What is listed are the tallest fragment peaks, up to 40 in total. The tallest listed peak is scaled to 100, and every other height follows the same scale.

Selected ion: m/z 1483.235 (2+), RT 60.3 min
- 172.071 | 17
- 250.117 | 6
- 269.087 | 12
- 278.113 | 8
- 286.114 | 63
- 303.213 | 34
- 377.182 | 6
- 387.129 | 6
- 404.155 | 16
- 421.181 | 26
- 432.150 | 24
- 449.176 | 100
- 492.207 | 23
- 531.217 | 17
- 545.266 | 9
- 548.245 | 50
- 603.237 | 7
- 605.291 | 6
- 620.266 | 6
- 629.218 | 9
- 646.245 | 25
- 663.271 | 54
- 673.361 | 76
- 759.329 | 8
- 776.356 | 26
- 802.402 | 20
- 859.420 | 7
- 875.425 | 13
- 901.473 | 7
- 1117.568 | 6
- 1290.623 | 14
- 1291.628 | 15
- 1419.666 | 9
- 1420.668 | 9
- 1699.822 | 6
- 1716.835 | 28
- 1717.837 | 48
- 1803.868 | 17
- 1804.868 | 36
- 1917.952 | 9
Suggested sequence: (carb)-QNYVDLVSSLSPSLESSSQVEPGTDRK [0.99]
Mods: carbamylation on the N-terminus | Backbone bonds with an ion: 15 of 26 | Protein match: Enoyl-CoA delta isomerase 2 (ECI2, O75521) | Precursor neutral mass: 2964.455 Da | Stretches of unproven order: S8-L10, P12-L14, S16-Q19, P22-D25, R26-K27
Annotation: b3 (449.176) | y6 (673.361) | b2 (286.114) | b5 (663.271) | b4 (548.245) | y16 iso1 (1717.837) | y17 iso1 (1804.868) | y2 (303.213) | y16 (1716.835) | a3 (421.181) | b6 (776.356) | b5-NH3 (646.245) | b3-NH3 (432.150) | internal NYVD (492.207) | y7 (802.402) | y17 (1803.868) | b1 (172.071) | b4-NH3 (531.217) | y12 iso1 (1291.628) | y12 (1290.623) | b7 (875.425) | b2-NH3 (269.087) | y13 iso1 (1420.668) | y13 (1419.666) | internal NY (278.113) | b6-NH3 (759.329) | y8 (901.473) | y16-NH3 (1699.822) | internal NYV (377.182) | internal NY-CO (250.117)

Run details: Biological source: Homo sapiens. Recorded for this sample: clinical group: histologically normal; time: fetal; material: testis; extract: basic reversed-phase peptide fractionation; method: basic reversed-phase fractionation, LTQ Orbitrap Elite; fraction: 27. The enzyme used for digestion was trypsin. How were the ions fragmented? By HCD.